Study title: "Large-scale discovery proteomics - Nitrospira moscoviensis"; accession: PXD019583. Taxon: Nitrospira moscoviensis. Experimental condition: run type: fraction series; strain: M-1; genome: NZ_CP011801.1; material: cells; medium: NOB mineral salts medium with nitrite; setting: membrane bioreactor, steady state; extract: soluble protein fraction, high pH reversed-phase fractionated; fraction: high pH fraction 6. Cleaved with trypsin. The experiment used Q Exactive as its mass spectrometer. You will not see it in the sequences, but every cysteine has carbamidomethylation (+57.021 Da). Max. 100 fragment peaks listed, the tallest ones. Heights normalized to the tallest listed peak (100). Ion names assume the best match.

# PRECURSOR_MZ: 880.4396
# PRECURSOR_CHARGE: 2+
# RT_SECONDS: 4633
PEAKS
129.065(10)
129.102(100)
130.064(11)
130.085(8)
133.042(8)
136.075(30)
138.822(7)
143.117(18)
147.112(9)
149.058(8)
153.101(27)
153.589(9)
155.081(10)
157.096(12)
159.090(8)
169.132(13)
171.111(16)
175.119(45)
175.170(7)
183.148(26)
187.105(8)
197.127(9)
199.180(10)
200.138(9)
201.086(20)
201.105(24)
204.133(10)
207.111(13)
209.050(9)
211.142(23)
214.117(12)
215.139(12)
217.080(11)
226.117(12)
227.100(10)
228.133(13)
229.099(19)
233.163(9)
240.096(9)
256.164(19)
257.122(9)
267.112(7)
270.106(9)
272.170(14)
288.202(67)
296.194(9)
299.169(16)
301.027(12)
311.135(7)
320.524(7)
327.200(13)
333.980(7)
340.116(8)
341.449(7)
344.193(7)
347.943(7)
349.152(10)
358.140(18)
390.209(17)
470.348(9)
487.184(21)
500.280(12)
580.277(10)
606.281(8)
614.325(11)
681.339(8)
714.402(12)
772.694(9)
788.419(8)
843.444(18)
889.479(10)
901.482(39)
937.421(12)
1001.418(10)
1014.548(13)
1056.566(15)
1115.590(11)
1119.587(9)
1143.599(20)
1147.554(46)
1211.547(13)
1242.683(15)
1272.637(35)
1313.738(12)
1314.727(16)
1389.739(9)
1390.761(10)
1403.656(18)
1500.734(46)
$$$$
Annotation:
  136.075 imm Y
  175.119 y1
  288.202 y2
  358.140 internal PME
  487.184 internal PMEE
  614.325 y4
  901.482 y7
  1014.548 y8
  1143.599 y9
  1272.637 y10
  1500.734 y12
Call: MKPMEEISSLYYLR
Confidence: high
Mods: none; Calculated mass: 1758.8685 Da; Error: -2.2 ppm; Explained intensity: 25%; Protein: Homoserine dehydrogenase (hom, A0A0K2GJN8); Position in protein: 345-358; Species: Nitrospira moscoviensis; Neutral mass: 1758.865 Da; Residues whose order the peaks leave open: M1-K2, P3-M4, S8-L10